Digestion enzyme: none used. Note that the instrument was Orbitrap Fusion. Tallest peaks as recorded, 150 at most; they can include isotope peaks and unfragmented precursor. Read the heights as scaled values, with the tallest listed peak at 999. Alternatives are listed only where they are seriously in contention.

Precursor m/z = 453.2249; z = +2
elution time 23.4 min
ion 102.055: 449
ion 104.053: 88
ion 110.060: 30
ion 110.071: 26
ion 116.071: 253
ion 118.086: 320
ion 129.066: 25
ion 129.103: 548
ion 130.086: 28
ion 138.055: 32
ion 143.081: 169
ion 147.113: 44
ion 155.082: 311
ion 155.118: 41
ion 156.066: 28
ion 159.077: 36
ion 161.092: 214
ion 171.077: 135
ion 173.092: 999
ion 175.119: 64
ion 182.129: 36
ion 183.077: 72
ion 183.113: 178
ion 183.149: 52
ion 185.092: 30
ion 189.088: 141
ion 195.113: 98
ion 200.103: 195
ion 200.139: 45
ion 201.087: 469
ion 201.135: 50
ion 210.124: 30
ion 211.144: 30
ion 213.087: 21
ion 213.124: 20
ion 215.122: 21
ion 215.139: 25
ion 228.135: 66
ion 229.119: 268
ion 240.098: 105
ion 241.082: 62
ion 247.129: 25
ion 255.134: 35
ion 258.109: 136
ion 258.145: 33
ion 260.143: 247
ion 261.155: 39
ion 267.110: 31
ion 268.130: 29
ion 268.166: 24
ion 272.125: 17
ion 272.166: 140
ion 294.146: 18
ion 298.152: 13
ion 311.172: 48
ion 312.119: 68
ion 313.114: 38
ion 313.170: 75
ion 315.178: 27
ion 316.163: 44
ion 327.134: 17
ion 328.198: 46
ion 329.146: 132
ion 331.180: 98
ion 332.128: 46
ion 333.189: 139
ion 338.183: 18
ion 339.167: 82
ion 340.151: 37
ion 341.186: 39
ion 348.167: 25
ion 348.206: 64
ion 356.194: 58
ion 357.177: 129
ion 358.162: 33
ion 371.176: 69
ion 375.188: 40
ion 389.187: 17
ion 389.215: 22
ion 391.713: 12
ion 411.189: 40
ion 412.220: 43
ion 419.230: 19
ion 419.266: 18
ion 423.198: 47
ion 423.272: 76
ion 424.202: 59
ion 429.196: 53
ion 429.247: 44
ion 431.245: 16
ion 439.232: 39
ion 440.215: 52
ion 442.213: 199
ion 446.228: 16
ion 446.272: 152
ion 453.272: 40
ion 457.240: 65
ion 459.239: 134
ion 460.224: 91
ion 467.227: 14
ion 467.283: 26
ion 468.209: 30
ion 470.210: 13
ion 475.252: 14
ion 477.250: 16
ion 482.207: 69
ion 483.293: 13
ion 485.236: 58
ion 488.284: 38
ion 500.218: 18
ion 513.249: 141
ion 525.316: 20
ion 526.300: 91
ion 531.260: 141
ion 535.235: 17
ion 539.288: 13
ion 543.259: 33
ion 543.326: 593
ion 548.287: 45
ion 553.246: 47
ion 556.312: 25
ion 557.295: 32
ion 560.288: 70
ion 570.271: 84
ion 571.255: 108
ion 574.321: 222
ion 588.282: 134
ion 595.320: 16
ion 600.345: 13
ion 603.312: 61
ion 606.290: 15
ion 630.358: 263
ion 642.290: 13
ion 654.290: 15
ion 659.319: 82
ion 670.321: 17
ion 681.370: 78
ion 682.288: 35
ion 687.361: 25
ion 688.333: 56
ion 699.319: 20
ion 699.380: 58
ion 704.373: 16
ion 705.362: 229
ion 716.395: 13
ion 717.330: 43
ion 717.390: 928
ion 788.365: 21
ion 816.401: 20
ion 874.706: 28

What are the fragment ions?
102.055 is E immonium | 104.053 is M immonium | 118.086 is y1 | 173.092 is a2 | 183.077 is b2-H2O | 201.087 is b2 | 229.119 is y2-H2O | 247.129 is y2 | 328.198 is internal-KAQ | 329.146 is internal-AQE | 331.180 is internal-MKA | 332.128 is b3 | 357.177 is y3-H2O | 358.162 is y3-NH3 | 371.176 is internal-EMK-H2O | 375.188 is y3 | 389.187 is internal-EMK | 429.196 is y4-NH3 | 442.213 is b4-H2O | 446.228 is y4 | 457.240 is internal-KAQE | 459.239 is internal-MKAQ | 460.224 is b4 | 513.249 is b5-H2O | 531.260 is b5 | 556.312 is y5-H2O | 557.295 is y5-NH3 | 574.321 is y5 | 642.290 is b6-NH3 | 659.319 is b6 | 688.333 is y6-NH3 | 705.362 is y6 | 788.365 is b7 | 816.401 is y7-H2O

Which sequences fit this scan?
AEMKAQEV
Probability: 99%
Not ruled out: none close

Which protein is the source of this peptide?
pre-rRNA 2'-O-ribose RNA methyltransferase FTSJ3 (FTSJ3, Q8IY81), residues 373 to 380.